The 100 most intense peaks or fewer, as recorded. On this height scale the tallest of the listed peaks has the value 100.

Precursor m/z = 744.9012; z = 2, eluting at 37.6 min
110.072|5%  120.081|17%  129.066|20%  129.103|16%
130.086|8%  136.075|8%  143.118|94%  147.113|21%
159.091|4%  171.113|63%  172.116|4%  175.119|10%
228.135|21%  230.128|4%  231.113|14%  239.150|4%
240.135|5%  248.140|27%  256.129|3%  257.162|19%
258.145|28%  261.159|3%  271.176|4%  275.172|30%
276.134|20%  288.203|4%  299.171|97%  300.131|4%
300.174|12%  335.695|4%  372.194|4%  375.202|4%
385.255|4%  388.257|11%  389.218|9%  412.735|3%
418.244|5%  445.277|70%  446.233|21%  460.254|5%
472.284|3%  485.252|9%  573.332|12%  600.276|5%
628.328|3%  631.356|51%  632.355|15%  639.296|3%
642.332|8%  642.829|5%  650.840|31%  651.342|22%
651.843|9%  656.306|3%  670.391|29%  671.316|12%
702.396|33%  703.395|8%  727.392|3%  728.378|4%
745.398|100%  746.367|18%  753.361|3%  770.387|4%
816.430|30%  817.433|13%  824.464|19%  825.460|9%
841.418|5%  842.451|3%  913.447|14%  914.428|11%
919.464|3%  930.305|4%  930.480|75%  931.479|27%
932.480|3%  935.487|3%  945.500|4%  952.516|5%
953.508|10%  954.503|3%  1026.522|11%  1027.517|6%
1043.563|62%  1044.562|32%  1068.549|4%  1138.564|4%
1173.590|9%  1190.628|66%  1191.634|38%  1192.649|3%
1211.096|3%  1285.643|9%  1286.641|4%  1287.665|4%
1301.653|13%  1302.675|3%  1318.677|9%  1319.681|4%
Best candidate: AVQFLNNAWGIQK [high, 99%]
Intensity explained: 68%; Backbone bonds with an ion: 11 of 12; Source protein: U3 small nucleolar RNA-associated protein NOL7 (NOL7, Q9UMY1); Location: 225-237; Precursor neutral mass: 1487.788 Da; Residues whose order the peaks leave open: A1-V2
Assignments: 120.081 F immonium, 129.103 y1-H2O+, 130.086 y1-NH3+, 143.118 a2+, 147.113 y1+, 159.091 W immonium, 171.113 b2+, 172.116 b2+ iso1, 228.135 int VQ, 248.140 int QF-CO, 257.162 y2-H2O+, 258.145 y2-NH3+, 261.159 int FL, 271.176 a3+, 275.172 y2+, 276.134 int QF, 299.171 b3+, 300.131 int NNA, 300.174 b3+ iso1, 375.202 int VQF, 388.257 y3+, 389.218 int QFL, 445.277 y4+, 485.252 int WGIQ, 631.356 y5+, 632.355 y5+ iso1, 702.396 y6+, 703.395 y6+ iso1, 770.387 b7-NH3+, 816.430 y7+, 817.433 y7+ iso1, 841.418 b8-NH3+, 913.447 y8-NH3+, 930.480 y8+, 931.479 y8+ iso1, 932.480 y8+ iso2, 1026.522 b9-H2O+, 1027.517 b9-H2O+ iso1, 1043.563 y9+, 1044.562 y9+ iso1, 1190.628 y10+, 1191.634 y10+ iso1, 1301.653 y11-NH3+, 1318.677 y11+, 1319.681 y11+ iso1

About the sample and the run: Taxonomy: Homo sapiens. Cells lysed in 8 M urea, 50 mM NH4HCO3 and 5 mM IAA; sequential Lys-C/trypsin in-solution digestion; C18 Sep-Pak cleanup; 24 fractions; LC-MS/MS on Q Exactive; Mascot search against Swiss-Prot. Experimental condition: run type: fraction series; strain: MHCC97H; material: cells; health: hepatocellular carcinoma; method: Q Exactive, data-dependent LC-MS/MS; fraction: fraction 18. Peptides were fragmented with HCD.